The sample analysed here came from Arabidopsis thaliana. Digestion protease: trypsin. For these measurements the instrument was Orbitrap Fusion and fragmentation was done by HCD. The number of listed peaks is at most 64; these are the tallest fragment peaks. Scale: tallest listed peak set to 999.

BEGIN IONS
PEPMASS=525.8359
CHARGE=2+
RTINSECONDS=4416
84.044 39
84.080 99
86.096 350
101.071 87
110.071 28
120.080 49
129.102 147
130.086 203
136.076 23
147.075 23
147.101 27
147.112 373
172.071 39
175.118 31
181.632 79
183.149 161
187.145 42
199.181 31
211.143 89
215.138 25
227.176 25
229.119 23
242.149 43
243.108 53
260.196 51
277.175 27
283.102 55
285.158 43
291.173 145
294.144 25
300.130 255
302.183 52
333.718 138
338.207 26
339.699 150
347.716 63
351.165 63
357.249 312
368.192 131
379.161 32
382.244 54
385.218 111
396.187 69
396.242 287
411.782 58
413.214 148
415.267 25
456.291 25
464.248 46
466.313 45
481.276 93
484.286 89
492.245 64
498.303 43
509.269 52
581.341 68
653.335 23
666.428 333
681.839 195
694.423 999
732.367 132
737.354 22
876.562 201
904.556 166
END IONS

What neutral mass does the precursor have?
1049.657 Da, obtained as 2 × (m/z − 1.00728).

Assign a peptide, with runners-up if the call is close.
LDRVPIPIK
Reliability: 99%
Next best: none in contention

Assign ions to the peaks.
{"84.080": "imm. K-NH3", "86.096": "imm. L/I", "129.102": "y_1-H2O+", "130.086": "y_1-NH3+", "147.112": "y_1+", "183.149": "int PI-CO", "211.143": "int PI", "229.119": "b_2+", "260.196": "y_2+", "291.173": "b_5++", "347.716": "b_6++", "357.249": "y_3+", "368.192": "b_3-NH3+", "385.218": "b_3+", "396.242": "b_7++", "411.782": "y_7++", "456.291": "a_4+", "466.313": "int RVPI", "484.286": "b_4+", "581.341": "b_5+", "666.428": "a_6+", "694.423": "b_6+", "876.562": "a_8+", "904.556": "b_8+"}

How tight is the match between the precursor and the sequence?
The calculated value is m/z 525.8371, and the resulting error is -2.3 ppm.

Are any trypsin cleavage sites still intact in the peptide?
The sequence shows 1: after R3.